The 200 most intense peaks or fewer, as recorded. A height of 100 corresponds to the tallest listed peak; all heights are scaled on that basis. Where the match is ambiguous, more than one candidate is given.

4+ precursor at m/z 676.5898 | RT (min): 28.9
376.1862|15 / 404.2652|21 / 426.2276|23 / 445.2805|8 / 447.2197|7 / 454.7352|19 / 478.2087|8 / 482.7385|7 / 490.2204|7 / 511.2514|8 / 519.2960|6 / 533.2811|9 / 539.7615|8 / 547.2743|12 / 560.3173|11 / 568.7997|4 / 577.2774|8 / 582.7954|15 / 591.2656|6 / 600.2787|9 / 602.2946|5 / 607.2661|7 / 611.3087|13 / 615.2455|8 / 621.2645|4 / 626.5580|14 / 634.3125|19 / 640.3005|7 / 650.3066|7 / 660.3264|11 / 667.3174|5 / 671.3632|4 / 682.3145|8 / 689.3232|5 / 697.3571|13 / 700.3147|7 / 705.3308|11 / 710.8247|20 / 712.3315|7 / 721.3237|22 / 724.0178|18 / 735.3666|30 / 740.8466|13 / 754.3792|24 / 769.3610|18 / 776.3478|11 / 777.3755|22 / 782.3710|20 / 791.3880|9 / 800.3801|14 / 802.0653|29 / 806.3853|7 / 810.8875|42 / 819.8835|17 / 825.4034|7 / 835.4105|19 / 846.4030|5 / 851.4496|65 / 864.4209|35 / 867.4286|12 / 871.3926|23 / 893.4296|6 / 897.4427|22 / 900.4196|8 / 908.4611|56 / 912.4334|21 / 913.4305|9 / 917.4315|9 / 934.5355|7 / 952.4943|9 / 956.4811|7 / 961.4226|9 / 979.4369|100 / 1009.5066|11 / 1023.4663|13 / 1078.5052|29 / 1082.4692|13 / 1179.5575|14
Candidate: SLVAYHEVGHAVC[Carbamidomethyl]GTLTPGH[Carbamidomethyl]DAVQK
Estimated confidence: 0.50
Fragment matches:
y4+ 445.2805
y8++ 454.7352
b10++ 547.2743
b11++ 582.7954
y17+++ 602.2946
y23++++ 626.5580
b6+ 671.3632
b13++ 712.3315
y20+++ 724.0178
b14++ 740.8466
y6+ 754.3792
b22+++ 777.3755
b7-H2O+ 782.3710
b15++ 791.3880
b7+ 800.3801
y22+++ 802.0653
y8+ 908.4611
y18++ 952.4943
b9+ 956.4811
y9+ 1009.5066

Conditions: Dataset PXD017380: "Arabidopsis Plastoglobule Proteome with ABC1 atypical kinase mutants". Organism(s): Arabidopsis thaliana. Conditions of this sample: strain: Col-0; time: 2.5 weeks growth; medium: soil, 16 hour photoperiod. The protease used was trypsin. Acquisition was done on Q Exactive.